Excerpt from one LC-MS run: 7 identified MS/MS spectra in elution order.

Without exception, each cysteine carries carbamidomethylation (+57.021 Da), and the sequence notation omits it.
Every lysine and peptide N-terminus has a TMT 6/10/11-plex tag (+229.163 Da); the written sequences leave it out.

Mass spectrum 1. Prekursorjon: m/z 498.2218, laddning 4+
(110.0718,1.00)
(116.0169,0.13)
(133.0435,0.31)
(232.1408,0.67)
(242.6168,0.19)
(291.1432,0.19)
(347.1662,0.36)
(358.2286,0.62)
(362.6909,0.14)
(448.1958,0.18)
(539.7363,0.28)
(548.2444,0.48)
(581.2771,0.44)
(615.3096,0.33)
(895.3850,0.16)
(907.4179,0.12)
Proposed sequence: QPCHNNDPGCPHDGR (99%)
Modifications: only the fixed ones
Molecular formula: C76[13C]4H121N28[15N]O27S2
Share of listed intensity explained: 93%
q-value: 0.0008
From protein: Biotinidase (BTD, A0ABI7ZYL9)
Precursor neutral mass: 1988.858 Da
Order not shown by the fragments: P2-C3, H4-D7, P8-C10, G14-R15
Fragment annotation:
(110.0718,1.00) <H immonium>
(116.0169,0.13) <n/a>
(133.0435,0.31) <C(cam) immonium>
(232.1408,0.67) <y2>
(242.6168,0.19) <y4(2+)>
(291.1432,0.19) <y5(2+)>
(347.1662,0.36) <y3>
(358.2286,0.62) <b1>
(362.6909,0.14) <n/a>
(448.1958,0.18) <y8(2+)>
(539.7363,0.28) <b7-NH3(2+)>
(548.2444,0.48) <b7(2+)>
(581.2771,0.44) <y5>
(615.3096,0.33) <b3>
(895.3850,0.16) <y8>
(907.4179,0.12) <n/a>

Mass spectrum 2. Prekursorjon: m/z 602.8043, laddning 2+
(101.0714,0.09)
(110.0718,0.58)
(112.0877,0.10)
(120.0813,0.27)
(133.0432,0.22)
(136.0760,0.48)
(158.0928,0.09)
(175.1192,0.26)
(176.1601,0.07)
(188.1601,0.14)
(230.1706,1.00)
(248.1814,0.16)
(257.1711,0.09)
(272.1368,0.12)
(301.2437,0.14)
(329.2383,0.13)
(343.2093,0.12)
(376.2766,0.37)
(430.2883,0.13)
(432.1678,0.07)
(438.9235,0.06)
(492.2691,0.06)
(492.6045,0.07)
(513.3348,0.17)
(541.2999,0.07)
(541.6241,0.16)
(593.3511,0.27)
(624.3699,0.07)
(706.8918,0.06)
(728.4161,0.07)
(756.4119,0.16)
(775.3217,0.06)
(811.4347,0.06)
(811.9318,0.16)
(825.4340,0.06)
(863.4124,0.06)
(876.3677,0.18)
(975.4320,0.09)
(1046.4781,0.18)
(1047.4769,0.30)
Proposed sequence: VTYYCNR (99%)
Modifications: only the fixed ones
Molecular formula: C50[13C]4H82N13[15N]O15S
Share of listed intensity explained: 50%
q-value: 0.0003
From protein: Complement factor B (CFB, A0ABI7YSR0)
Precursor neutral mass: 1203.594 Da
Order not shown by the fragments: C5-N6
Fragment annotation:
(101.0714,0.09) <n/a>
(110.0718,0.58) <n/a>
(112.0877,0.10) <R-NH3 immonium>
(120.0813,0.27) <n/a>
(133.0432,0.22) <C(cam) immonium>
(136.0760,0.48) <Y immonium>
(158.0928,0.09) <y1-NH3>
(175.1192,0.26) <y1>
(176.1601,0.07) <n/a>
(188.1601,0.14) <n/a>
(230.1706,1.00) <intact tag>
(248.1814,0.16) <n/a>
(257.1711,0.09) <n/a>
(272.1368,0.12) <y2-NH3>
(301.2437,0.14) <a1>
(329.2383,0.13) <b1>
(343.2093,0.12) <n/a>
(376.2766,0.37) <n/a>
(430.2883,0.13) <b2>
(432.1678,0.07) <y3-NH3>
(438.9235,0.06) <n/a>
(492.2691,0.06) <n/a>
(492.6045,0.07) <n/a>
(513.3348,0.17) <n/a>
(541.2999,0.07) <n/a>
(541.6241,0.16) <n/a>
(593.3511,0.27) <b3>
(624.3699,0.07) <n/a>
(706.8918,0.06) <n/a>
(728.4161,0.07) <a4>
(756.4119,0.16) <b4>
(775.3217,0.06) <y5>
(811.4347,0.06) <n/a>
(811.9318,0.16) <n/a>
(825.4340,0.06) <n/a>
(863.4124,0.06) <n/a>
(876.3677,0.18) <y6>
(975.4320,0.09) <n/a>
(1046.4781,0.18) <n/a>
(1047.4769,0.30) <n/a>

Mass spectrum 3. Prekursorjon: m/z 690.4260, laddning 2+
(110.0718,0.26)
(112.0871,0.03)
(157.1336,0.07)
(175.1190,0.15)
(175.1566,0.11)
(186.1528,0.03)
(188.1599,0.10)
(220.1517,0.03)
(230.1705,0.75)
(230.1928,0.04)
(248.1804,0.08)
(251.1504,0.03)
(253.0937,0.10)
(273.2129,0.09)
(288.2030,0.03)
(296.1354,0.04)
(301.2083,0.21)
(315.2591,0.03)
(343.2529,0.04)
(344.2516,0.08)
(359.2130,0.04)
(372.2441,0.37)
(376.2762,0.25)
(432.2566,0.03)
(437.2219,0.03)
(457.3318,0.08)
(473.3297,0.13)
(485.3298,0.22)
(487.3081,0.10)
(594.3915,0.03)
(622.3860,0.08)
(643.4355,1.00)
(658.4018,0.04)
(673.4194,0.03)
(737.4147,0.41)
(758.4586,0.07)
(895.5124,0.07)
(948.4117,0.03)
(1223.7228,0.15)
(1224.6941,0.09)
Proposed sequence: AAIHDPGLK (99%)
Modifications: only the fixed ones
Molecular formula: C57[13C]8H108N14[15N]2O16
Share of listed intensity explained: 74%
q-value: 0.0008
From protein: Carbonic anhydrase (CA2, A0ABI7XXQ5)
Precursor neutral mass: 1378.837 Da
Order not shown by the fragments: P6-L8
Fragment annotation:
(110.0718,0.26) <H immonium>
(112.0871,0.03) <n/a>
(157.1336,0.07) <n/a>
(175.1190,0.15) <n/a>
(175.1566,0.11) <n/a>
(186.1528,0.03) <n/a>
(188.1599,0.10) <n/a>
(220.1517,0.03) <n/a>
(230.1705,0.75) <intact tag>
(230.1928,0.04) <n/a>
(248.1804,0.08) <n/a>
(251.1504,0.03) <IH internal>
(253.0937,0.10) <HD internal>
(273.2129,0.09) <a1>
(288.2030,0.03) <n/a>
(296.1354,0.04) <n/a>
(301.2083,0.21) <b1>
(315.2591,0.03) <n/a>
(343.2529,0.04) <n/a>
(344.2516,0.08) <a2>
(359.2130,0.04) <n/a>
(372.2441,0.37) <b2>
(376.2762,0.25) <y1>
(432.2566,0.03) <n/a>
(437.2219,0.03) <n/a>
(457.3318,0.08) <a3>
(473.3297,0.13) <n/a>
(485.3298,0.22) <b3>
(487.3081,0.10) <n/a>
(594.3915,0.03) <a4>
(622.3860,0.08) <b4>
(643.4355,1.00) <y4>
(658.4018,0.04) <n/a>
(673.4194,0.03) <n/a>
(737.4147,0.41) <b5>
(758.4586,0.07) <y5>
(895.5124,0.07) <y6>
(948.4117,0.03) <n/a>
(1223.7228,0.15) <n/a>
(1224.6941,0.09) <n/a>

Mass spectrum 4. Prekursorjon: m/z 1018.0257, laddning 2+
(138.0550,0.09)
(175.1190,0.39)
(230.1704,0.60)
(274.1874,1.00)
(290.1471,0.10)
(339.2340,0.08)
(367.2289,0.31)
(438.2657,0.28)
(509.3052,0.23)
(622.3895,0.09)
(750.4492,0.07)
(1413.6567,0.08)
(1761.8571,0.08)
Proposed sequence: HAALQTTSAGSGSFTDVR (90%)
Modifications: only the fixed ones
Molecular formula: C83[13C]4H140N25[15N]O30
Share of listed intensity explained: 95%
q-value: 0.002
From protein: Fibronectin (FN1, A0ABI7ZUC0)
Precursor neutral mass: 2034.037 Da
Order not shown by the fragments: T6-D16
Fragment annotation:
(138.0550,0.09) <n/a>
(175.1190,0.39) <y1>
(230.1704,0.60) <intact tag>
(274.1874,1.00) <y2>
(290.1471,0.10) <n/a>
(339.2340,0.08) <a1>
(367.2289,0.31) <b1>
(438.2657,0.28) <b2>
(509.3052,0.23) <b3>
(622.3895,0.09) <b4>
(750.4492,0.07) <b5>
(1413.6567,0.08) <y14>
(1761.8571,0.08) <b16>

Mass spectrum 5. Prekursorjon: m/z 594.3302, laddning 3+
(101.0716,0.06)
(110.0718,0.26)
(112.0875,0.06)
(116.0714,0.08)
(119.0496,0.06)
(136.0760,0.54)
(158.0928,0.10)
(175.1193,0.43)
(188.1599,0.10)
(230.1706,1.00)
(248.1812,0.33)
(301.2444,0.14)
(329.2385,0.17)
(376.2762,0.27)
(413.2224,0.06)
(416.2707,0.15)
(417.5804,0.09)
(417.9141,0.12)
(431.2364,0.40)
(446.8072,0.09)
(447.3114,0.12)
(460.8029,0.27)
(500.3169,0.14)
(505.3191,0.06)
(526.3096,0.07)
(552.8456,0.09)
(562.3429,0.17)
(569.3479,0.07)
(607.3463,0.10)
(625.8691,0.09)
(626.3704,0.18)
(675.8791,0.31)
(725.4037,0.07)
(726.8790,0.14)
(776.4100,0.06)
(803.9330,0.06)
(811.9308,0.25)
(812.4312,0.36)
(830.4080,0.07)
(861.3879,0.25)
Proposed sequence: VSFKPSMDQQR (98%)
Modifications: only the fixed ones
Molecular formula: C72[13C]8H131N19[15N]2O22S
Share of listed intensity explained: 49%
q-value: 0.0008
From protein: Inter-alpha-trypsin inhibitor heavy chain H3 (ITIH3, A0ABI8ADJ3)
Precursor neutral mass: 1779.969 Da
Order not shown by the fragments: F3-K4, P5-S6, M7-D8
Fragment annotation:
(101.0716,0.06) <Q immonium>
(110.0718,0.26) <n/a>
(112.0875,0.06) <R-NH3 immonium>
(116.0714,0.08) <n/a>
(119.0496,0.06) <n/a>
(136.0760,0.54) <n/a>
(158.0928,0.10) <y1-NH3>
(175.1193,0.43) <y1>
(188.1599,0.10) <n/a>
(230.1706,1.00) <intact tag>
(248.1812,0.33) <n/a>
(301.2444,0.14) <a1>
(329.2385,0.17) <b1>
(376.2762,0.27) <n/a>
(413.2224,0.06) <n/a>
(416.2707,0.15) <b2>
(417.5804,0.09) <n/a>
(417.9141,0.12) <n/a>
(431.2364,0.40) <y3>
(446.8072,0.09) <n/a>
(447.3114,0.12) <n/a>
(460.8029,0.27) <b4(2+)>
(500.3169,0.14) <n/a>
(505.3191,0.06) <n/a>
(526.3096,0.07) <n/a>
(552.8456,0.09) <b6(2+)>
(562.3429,0.17) <n/a>
(569.3479,0.07) <n/a>
(607.3463,0.10) <n/a>
(625.8691,0.09) <n/a>
(626.3704,0.18) <n/a>
(675.8791,0.31) <b8(2+)>
(725.4037,0.07) <n/a>
(726.8790,0.14) <y10(2+)>
(776.4100,0.06) <n/a>
(803.9330,0.06) <b10(2+)>
(811.9308,0.25) <n/a>
(812.4312,0.36) <n/a>
(830.4080,0.07) <n/a>
(861.3879,0.25) <y7>

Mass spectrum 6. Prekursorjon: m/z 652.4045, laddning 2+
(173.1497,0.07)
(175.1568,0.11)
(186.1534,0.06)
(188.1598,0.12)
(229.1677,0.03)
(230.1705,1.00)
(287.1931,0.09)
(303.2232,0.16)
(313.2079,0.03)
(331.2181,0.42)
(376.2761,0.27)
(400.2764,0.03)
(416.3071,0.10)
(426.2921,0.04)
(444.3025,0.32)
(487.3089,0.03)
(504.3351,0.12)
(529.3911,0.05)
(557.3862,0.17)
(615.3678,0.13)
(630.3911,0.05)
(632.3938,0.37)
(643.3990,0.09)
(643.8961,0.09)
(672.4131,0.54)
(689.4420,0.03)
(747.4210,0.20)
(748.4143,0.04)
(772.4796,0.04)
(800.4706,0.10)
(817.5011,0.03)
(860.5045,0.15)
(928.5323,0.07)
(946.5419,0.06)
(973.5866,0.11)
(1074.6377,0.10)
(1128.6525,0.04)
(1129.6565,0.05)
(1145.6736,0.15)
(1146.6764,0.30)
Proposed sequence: TLLDQQK (99%)
Modifications: only the fixed ones
Molecular formula: C52[13C]8H104N12[15N]2O17
Share of listed intensity explained: 77%
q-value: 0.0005
From protein: Serotransferrin (TF, A0ABI7XZV6)
Precursor neutral mass: 1302.794 Da
Order not shown by the fragments: none
Fragment annotation:
(173.1497,0.07) <n/a>
(175.1568,0.11) <n/a>
(186.1534,0.06) <n/a>
(188.1598,0.12) <n/a>
(229.1677,0.03) <n/a>
(230.1705,1.00) <intact tag>
(287.1931,0.09) <n/a>
(303.2232,0.16) <a1>
(313.2079,0.03) <n/a>
(331.2181,0.42) <b1>
(376.2761,0.27) <y1>
(400.2764,0.03) <n/a>
(416.3071,0.10) <a2>
(426.2921,0.04) <b2-H2O>
(444.3025,0.32) <b2>
(487.3089,0.03) <y2-NH3>
(504.3351,0.12) <y2>
(529.3911,0.05) <a3>
(557.3862,0.17) <b3>
(615.3678,0.13) <y3-NH3>
(630.3911,0.05) <n/a>
(632.3938,0.37) <y3>
(643.3990,0.09) <prec-H2O(2+)>
(643.8961,0.09) <prec-NH3(2+)>
(672.4131,0.54) <b4>
(689.4420,0.03) <n/a>
(747.4210,0.20) <y4>
(748.4143,0.04) <n/a>
(772.4796,0.04) <a5>
(800.4706,0.10) <b5>
(817.5011,0.03) <n/a>
(860.5045,0.15) <y5>
(928.5323,0.07) <b6>
(946.5419,0.06) <n/a>
(973.5866,0.11) <y6>
(1074.6377,0.10) <n/a>
(1128.6525,0.04) <n/a>
(1129.6565,0.05) <n/a>
(1145.6736,0.15) <n/a>
(1146.6764,0.30) <n/a>

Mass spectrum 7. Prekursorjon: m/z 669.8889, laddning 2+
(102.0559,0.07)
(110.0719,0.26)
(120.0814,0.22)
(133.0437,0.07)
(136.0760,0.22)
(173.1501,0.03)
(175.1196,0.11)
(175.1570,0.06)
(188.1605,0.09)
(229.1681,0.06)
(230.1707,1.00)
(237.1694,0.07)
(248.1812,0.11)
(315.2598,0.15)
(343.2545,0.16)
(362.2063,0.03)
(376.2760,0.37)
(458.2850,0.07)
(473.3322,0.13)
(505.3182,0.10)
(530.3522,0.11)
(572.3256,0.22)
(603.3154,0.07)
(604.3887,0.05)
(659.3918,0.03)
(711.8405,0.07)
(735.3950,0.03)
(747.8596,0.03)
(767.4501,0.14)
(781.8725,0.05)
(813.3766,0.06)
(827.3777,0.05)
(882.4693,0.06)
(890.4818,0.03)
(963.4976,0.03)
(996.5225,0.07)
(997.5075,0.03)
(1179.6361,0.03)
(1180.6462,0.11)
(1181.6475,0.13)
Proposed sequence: INDYVEK (99%)
Modifications: only the fixed ones
Molecular formula: C55[13C]8H101N11[15N]2O18
Share of listed intensity explained: 56%
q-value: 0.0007
Precursor neutral mass: 1337.763 Da
Order not shown by the fragments: none
Fragment annotation:
(102.0559,0.07) <E immonium>
(110.0719,0.26) <n/a>
(120.0814,0.22) <n/a>
(133.0437,0.07) <n/a>
(136.0760,0.22) <Y immonium>
(173.1501,0.03) <n/a>
(175.1196,0.11) <n/a>
(175.1570,0.06) <n/a>
(188.1605,0.09) <n/a>
(229.1681,0.06) <n/a>
(230.1707,1.00) <intact tag>
(237.1694,0.07) <n/a>
(248.1812,0.11) <n/a>
(315.2598,0.15) <a1>
(343.2545,0.16) <b1>
(362.2063,0.03) <n/a>
(376.2760,0.37) <y1>
(458.2850,0.07) <n/a>
(473.3322,0.13) <n/a>
(505.3182,0.10) <y2>
(530.3522,0.11) <n/a>
(572.3256,0.22) <b3>
(603.3154,0.07) <n/a>
(604.3887,0.05) <y3>
(659.3918,0.03) <n/a>
(711.8405,0.07) <n/a>
(735.3950,0.03) <b4>
(747.8596,0.03) <n/a>
(767.4501,0.14) <y4>
(781.8725,0.05) <n/a>
(813.3766,0.06) <n/a>
(827.3777,0.05) <n/a>
(882.4693,0.06) <y5>
(890.4818,0.03) <n/a>
(963.4976,0.03) <b6>
(996.5225,0.07) <y6>
(997.5075,0.03) <n/a>
(1179.6361,0.03) <n/a>
(1180.6462,0.11) <n/a>
(1181.6475,0.13) <n/a>

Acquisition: The sample analysed here came from Felis catus. The study looks for serum protein biomarkers of feline primary cardiomyopathy with congestive heart failure. Serum from cats with cardiomyopathy and congestive heart failure, cats with asymptomatic cardiomyopathy and healthy cats was compared by TMT-based quantitative proteomics. Each run is a TMT sixplex pool of five samples plus a pooled internal standard. The sample: material: serum. Digestion of the proteins employed trypsin. The data come from Q Exactive.